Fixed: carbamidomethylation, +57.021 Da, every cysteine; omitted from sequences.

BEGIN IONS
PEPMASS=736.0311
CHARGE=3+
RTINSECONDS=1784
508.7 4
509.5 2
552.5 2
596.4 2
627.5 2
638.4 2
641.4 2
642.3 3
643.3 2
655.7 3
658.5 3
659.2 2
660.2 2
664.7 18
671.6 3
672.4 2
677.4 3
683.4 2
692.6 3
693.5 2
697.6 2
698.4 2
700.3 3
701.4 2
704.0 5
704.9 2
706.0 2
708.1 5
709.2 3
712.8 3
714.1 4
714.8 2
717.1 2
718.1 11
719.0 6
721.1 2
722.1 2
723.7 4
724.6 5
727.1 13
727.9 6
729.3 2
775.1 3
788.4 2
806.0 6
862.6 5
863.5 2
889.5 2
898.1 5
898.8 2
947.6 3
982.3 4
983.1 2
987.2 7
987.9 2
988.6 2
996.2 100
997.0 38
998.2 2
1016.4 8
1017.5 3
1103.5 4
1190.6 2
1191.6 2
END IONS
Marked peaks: y19 3+ (664.7); b7 (683.4); y7 (788.4); y19 2+ (996.2); y9 (1016.4); y9 M+1 (1017.5); b12 (1190.6); b12 M+1 (1191.6)
Possible sequences: {"SKPVAISVASYSPMSSQDHSK": "high, 99%"}
PTMs: none | Mass error: -1.0 ppm | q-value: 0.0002 | Measured neutral mass: 2205.071 Da

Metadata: Acquired on Orbitrap Fusion ETD with CID. Fragment tolerance: 0.5 m/z. These are synthetic peptides, not a digest.